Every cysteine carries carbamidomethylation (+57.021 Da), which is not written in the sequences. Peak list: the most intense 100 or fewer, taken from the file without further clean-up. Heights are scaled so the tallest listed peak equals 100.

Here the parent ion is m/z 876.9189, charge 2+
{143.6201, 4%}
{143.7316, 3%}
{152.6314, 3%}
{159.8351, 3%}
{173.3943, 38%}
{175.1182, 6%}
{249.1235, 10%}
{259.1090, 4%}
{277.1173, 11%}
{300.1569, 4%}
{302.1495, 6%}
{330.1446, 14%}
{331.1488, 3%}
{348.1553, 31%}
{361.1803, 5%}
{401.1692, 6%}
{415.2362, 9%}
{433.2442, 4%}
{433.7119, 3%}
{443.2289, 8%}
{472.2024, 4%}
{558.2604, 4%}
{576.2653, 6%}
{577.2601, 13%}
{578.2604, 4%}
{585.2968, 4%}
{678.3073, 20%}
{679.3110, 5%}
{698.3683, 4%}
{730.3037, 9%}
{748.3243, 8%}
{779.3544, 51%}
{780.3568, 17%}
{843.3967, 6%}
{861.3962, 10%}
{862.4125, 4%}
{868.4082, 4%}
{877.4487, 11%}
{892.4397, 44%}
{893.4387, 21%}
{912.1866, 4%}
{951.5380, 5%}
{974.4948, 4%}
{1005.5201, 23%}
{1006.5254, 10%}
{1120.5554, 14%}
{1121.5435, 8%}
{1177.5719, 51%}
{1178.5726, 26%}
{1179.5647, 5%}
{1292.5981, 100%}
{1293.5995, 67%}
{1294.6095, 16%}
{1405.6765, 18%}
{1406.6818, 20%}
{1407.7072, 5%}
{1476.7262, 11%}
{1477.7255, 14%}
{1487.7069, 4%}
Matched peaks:
  175.12 y1
  249.12 a2
  259.11 b2-H2O
  277.12 b2
  300.16 internal-AID
  330.14 b3-H2O
  331.15 b3-H2O M+1
  348.16 b3
  361.18 y3
  401.17 internal-IDGD
  443.23 b4-H2O
  558.26 b5-H2O
  576.27 b5
  577.26 y5
  578.26 y5 M+1
  678.31 y6
  679.31 y6 M+1
  730.30 b7-H2O
  748.32 b7
  779.35 y7
  780.36 y7 M+1
  843.40 b8-H2O
  861.40 b8
  868.41 precursor-NH3++
  892.44 y8
  893.44 y8 M+1
  974.49 b9
  1005.52 y9
  1006.53 y9 M+1
  1120.56 y10
  1177.57 y11
  1178.57 y11 M+1
  1292.60 y12
  1293.60 y12 M+1
  1294.61 y12 M+2
  1405.68 y13
  1406.68 y13 M+1
  1476.73 y14
  1477.73 y14 M+1
Putative IDs:
#1 EFAIDGDLLTTSEADR [firm]
PTMs: none | Chemical formula: C74H117N19O30 | Calculated monoisotopic mass: 1751.8214 Da | Precursor mass error: +1.1 ppm | Intensity explained: 84% | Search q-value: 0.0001 | Protein: Prolyl tripeptidyl peptidase (ptpA2, A0A0D8FVB9) | Location: 309-324 | Neutral mass: 1751.823 Da

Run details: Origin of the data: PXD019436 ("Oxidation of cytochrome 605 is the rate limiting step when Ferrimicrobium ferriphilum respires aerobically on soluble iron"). Species: Ferrimicrobium acidiphilum DSM 19497. Conditions of this sample: run type: fraction series; strain: DSM 19497; material: cells; fraction: basic reverse phase fraction 06. Protein cleavage by trypsin. Measured on Orbitrap Fusion (HCD).